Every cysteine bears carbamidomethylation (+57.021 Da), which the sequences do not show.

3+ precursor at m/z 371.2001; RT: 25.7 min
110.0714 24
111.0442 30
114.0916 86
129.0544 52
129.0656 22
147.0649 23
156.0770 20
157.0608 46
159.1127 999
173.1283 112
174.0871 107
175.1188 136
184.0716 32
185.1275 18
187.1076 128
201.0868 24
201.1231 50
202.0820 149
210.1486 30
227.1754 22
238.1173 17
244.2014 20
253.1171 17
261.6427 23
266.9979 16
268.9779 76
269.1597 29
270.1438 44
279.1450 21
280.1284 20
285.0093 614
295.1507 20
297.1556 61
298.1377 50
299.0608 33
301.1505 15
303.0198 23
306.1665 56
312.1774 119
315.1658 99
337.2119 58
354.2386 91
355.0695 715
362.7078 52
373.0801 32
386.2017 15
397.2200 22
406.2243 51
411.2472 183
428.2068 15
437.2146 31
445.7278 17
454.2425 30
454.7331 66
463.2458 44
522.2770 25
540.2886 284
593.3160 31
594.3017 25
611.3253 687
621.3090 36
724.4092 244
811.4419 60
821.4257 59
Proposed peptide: SVNSLAEVHR
ID confidence: 99%
Backbone bonds with an ion: 8 of 9
From protein: DNA polymerase subunit gamma-1 (POLG, P54098)
Measured neutral mass: 1110.578 Da
Stretches of unproven order: S1-V2
Fragment matches: {"a2": 159.11, "y5": 611.33, "y4": 540.29, "y6": 724.41, "y3": 411.25, "int(NS)": 202.08, "y1": 175.12, "b2": 187.11, "y2": 312.18, "int(SL-CO)": 173.13, "int(NS-CO)": 174.09, "int(NSL)": 315.17, "y8-NH3^2": 454.73, "int(NSL-H2O)": 297.16, "y7": 811.44, "y5^2": 306.17, "y6^2": 362.71, "y7^2": 406.22, "int(SL)": 201.12, "y8^2": 463.25, "int(NS-H2O)": 184.07, "int(AEVH)": 437.21, "y5-H2O": 593.32, "y8-H2O^2": 454.24, "y5-NH3": 594.30, "y4-H2O": 522.28, "int(AE)": 201.09, "imm(H)": 110.07, "y4-H2O^2": 261.64, "y7-H2O^2": 397.22, "y2-NH3": 295.15, "int(LA)": 185.13, "int(NSLA)": 386.20, "b3": 301.15}

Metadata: Source species: Homo sapiens. The data were collected using HCD fragmentation.